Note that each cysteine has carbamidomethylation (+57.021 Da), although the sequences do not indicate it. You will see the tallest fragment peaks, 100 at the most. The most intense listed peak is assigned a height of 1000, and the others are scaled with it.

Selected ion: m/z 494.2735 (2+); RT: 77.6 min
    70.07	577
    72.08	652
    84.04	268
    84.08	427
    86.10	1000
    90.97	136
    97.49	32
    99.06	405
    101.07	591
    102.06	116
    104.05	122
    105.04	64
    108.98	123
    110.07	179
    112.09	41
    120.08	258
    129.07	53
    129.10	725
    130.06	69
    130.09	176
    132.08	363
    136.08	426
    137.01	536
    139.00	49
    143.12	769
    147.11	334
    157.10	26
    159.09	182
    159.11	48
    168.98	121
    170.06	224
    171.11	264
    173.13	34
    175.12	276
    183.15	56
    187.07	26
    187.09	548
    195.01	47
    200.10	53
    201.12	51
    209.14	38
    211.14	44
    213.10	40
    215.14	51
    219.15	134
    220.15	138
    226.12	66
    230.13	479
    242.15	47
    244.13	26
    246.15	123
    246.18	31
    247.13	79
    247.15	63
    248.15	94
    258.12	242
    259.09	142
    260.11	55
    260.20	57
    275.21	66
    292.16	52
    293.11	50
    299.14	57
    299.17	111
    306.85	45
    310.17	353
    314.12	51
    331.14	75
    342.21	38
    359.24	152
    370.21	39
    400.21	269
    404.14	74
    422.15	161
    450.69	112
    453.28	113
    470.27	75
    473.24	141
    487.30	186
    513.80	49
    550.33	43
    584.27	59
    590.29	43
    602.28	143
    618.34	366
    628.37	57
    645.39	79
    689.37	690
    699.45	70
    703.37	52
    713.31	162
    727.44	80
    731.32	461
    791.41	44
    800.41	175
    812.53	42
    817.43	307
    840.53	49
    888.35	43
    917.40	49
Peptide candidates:
- GLQAMQLAR (firm)
PTMs: none | Share of listed intensity explained: 32% | Bonds covered: 7 of 8 | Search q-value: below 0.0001 | Measured neutral mass: 986.532 Da | Order not shown by the fragments: G1-L2
Assigned peaks:
immonium Q-NH3: 84.04
immonium L/I: 86.10
immonium Q: 101.07
immonium M: 104.05
immonium R-NH3: 112.09
a2: 143.12
b2: 171.11
y1: 175.12
y2: 246.15
b3: 299.17
internal QAM: 331.14
y3-NH3: 342.21
y3: 359.24
b4: 370.21
y4-NH3: 470.27
y4: 487.30
y5: 618.34
y6: 689.37
y7-NH3: 800.41
y7: 817.43
Probable co-eluting peptide: AWEEYYK (2+), giving y1 147.11, b2 258.12, y2 310.17, y3 473.24, y4 602.28, y5 731.32, y6 917.40

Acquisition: Organisms in this study: Macaca mulatta and Rattus norvegicus. Sample conditions: material: dorsolateral prefrontal cortex; time: 25.3 years of age; age group: aged; extract: heat-stable fraction, total lysate (unenriched). Enzyme used for proteolysis: trypsin. Source instrument: Q Exactive.